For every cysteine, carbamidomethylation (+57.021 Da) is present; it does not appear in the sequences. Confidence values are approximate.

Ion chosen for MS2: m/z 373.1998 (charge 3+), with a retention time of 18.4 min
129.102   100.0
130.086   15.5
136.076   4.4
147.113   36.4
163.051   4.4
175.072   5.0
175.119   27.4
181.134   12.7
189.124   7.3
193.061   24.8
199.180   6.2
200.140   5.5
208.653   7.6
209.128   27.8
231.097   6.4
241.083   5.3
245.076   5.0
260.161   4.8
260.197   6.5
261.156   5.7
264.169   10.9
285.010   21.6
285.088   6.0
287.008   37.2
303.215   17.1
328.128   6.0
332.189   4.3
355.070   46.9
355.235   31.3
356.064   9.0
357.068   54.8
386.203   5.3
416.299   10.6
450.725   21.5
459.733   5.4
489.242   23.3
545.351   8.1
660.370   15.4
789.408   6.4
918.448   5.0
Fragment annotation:
175.119 y1
200.140 b2
208.653 y3(2+)
264.169 y4-18(2+)
303.215 y2
386.203 y6-18(2+)
416.299 y3
450.725 y7-18(2+)
459.733 y7(2+)
660.370 y5
789.408 y6
918.448 y7
Best match: AKEEDELKR, probability 0.99
Modified residues: none
Elemental formula: C46H80N14O18
Mass error: +0.1 ppm
Matched intensity: 21%
Bonds covered: 6 of 8
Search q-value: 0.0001
Organism: Bombyx mori

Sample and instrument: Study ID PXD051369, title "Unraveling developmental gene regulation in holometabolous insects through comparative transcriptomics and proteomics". Origin (species): Bombyx mori. Sample details: material: whole animal; time: egg, freshly laid (white); stage: egg. The proteins were cleaved with trypsin. Spectra were acquired by HCD fragmentation; the instrument was Orbitrap Exploris 480.